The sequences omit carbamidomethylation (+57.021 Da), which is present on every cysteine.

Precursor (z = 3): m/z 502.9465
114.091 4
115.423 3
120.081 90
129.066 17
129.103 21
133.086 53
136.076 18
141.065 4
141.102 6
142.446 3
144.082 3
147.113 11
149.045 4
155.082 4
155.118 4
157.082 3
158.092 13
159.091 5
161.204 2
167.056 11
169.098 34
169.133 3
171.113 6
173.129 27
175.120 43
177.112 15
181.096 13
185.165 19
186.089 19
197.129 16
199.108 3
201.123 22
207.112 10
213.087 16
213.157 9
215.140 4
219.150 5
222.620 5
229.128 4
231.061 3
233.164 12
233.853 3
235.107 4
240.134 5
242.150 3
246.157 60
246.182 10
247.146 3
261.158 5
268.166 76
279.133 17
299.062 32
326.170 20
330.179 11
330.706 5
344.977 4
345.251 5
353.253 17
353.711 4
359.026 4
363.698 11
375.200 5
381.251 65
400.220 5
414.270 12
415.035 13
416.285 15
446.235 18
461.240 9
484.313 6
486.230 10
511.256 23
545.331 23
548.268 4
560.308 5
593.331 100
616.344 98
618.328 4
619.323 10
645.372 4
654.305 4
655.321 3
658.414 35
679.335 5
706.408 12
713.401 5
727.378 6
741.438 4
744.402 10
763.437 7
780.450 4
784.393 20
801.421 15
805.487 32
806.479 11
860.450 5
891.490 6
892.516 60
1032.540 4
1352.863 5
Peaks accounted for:
int GA: 129.066
a2: 141.102
y1-NH3: 158.092
b2: 169.098
int AV: 171.113
y1: 175.120
int GQ: 186.089
int PD: 213.087
y2-NH3: 229.128
int QI: 242.150
y2: 246.157
b3: 268.166
int LPD: 326.170
a4: 353.253
y7-H2O^2: 363.698
y3: 375.200
b4: 381.251
y4: 446.235
y5-NH3: 486.230
int PDLGQ: 511.256
b6: 593.331
y6: 616.344
b7: 706.408
y7-NH3: 727.378
y7: 744.402
b8: 763.437
y8-NH3: 784.393
y8: 801.421
b9: 891.490
Best candidate: PAVLPDLGQIGAEAR
Chance of being right: 0.99
Bonds covered: 11 of 14 | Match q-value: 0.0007 | Source protein: GB1/RHD3-type G domain-containing protein (SEY1, A0A8S8ZF01) | Protein positions: 359-373 | Protein's organism: Sordaria macrospora | Precursor neutral mass: 1505.818 Da | Order taken from the database: P1-A2, P5-D6, I10-G11

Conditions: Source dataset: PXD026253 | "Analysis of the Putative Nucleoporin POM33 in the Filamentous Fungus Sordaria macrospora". Sample origin: Sordaria macrospora. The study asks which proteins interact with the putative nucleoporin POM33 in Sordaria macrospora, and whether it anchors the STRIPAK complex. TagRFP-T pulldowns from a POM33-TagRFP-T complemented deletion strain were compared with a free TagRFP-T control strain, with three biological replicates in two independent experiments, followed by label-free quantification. Digestion: trypsin. The mass spectrometer used for acquisition was Q Exactive HF. Charge deconvolution was applied to those fragments whose charge was readable.